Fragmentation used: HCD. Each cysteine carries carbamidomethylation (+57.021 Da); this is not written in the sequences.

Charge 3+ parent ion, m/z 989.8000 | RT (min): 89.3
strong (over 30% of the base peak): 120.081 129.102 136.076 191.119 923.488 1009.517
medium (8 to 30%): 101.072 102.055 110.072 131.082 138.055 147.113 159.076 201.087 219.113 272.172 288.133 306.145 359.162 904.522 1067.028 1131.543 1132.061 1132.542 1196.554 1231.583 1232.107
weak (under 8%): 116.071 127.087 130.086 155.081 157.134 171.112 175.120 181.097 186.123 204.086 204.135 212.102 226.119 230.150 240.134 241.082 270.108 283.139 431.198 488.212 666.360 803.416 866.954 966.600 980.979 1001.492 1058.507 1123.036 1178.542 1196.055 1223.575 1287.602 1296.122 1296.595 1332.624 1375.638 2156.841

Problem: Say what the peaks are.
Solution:
mz,ion
101.07,Imm-Q
102.06,Imm-E
120.08,Imm-F
131.08,AS-CO internal
159.08,AS internal
175.12,y1+
191.12,a2+
201.09,AE internal
219.11,b2+
230.15,KT internal
272.17,y2+
288.13,b3-H2O+
306.15,b3+
488.21,b5-H2O+
666.36,y11++
866.95,y14++
923.49,y15++
1009.52,y17++
1058.51,y18-NH3++
1067.03,y18++
1123.04,y19-NH3++
1131.54,y19++
1196.06,y20++
1196.55,y20++ isotope
1231.58,y21++
1287.60,y22-NH3++
1296.12,y22++

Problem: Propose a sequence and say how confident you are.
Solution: FASAEAEEDGDLQCLCVKTTSQVRPR
Confidence: 99%